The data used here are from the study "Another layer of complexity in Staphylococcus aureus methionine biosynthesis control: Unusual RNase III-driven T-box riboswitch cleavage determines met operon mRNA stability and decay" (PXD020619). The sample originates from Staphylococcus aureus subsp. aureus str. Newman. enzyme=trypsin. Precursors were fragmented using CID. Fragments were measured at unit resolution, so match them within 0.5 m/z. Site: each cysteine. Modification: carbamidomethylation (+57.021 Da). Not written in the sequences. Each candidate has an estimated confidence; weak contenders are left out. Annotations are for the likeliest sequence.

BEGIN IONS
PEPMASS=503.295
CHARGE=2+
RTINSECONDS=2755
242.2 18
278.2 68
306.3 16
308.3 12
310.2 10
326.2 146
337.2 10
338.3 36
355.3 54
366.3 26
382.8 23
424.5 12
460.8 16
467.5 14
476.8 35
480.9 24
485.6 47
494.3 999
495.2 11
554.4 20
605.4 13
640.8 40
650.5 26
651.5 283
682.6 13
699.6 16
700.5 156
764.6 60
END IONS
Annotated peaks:
366.3  y3+ +PNK[Label:13C(6)15N(2)]
554.4  y5+ +ST
651.5  y6+ +P
326.2  y6++
764.6  y7+ +L
382.8  y7++
355.3  b3+ +QLL
338.3  b3-NH3+
494.3  parent-H2O++
Assignment: QLLPSTPNK[Label:13C(6)15N(2)]
Match probability: 99%
Other possibilities: nothing close
Modified residues: a heavy SILAC label on K9 | Intensity explained: 75% | Cleavages seen: 4 of 8 | Protein's organism: Staphylococcus aureus | Precursor neutral mass: 1004.575 Da | Order not fixed by the main ion series: Q1-L2, S5-T6, P7-K9